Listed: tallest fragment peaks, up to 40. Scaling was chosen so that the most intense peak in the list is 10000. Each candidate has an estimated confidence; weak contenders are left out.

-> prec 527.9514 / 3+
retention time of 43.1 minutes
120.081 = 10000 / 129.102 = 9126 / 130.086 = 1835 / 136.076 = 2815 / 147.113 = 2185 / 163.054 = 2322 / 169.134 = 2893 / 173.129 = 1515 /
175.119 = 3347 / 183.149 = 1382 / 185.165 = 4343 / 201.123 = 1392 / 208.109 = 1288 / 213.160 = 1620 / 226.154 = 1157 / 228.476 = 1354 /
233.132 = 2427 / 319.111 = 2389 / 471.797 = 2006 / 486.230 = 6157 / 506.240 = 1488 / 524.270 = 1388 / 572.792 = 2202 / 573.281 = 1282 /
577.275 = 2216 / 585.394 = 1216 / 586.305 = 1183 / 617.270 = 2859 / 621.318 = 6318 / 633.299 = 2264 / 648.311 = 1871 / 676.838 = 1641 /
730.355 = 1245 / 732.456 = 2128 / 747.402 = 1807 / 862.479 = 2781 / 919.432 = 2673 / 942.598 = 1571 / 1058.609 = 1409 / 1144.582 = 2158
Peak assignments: y1 (175.119), y4 (506.240), y5 (577.275), y6 (648.311), y9 (919.432), y10^2 (524.270), y11 (1144.582), y11^2 (572.792), y12^2 (621.318), b2 (213.160), y7-NH3 (730.355), y13-NH3^2 (676.838), b11-H2O (1058.609), a2 (185.165)
Shortlist: {"VLQPPKGDVAAECVR": "99%"}
Mods: none | Formula: C68H116N20O21S | Monoisotopic mass: 1580.8345 Da | Error: -1.3 ppm | Bond coverage: 9 of 14 | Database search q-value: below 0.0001 | Source protein: Catechol O-methyltransferase domain-containing protein 1 (COMTD1, Q86VU5) | Species: Homo sapiens | Neutral mass: 1580.832 Da | Order taken from the database: V1-L2, G7-V9, E12-V14

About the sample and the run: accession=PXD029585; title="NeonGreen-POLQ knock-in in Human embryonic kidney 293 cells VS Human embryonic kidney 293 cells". Sample: Homo sapiens. Conditions of this sample: strain: HEK-293T; material: nuclear extract; extract: mNeonGreen-Trap immunoprecipitation. Proteins were proteolysed with trypsin. The fragmentation method was HCD, and the measurements were made on Orbitrap Exploris 480.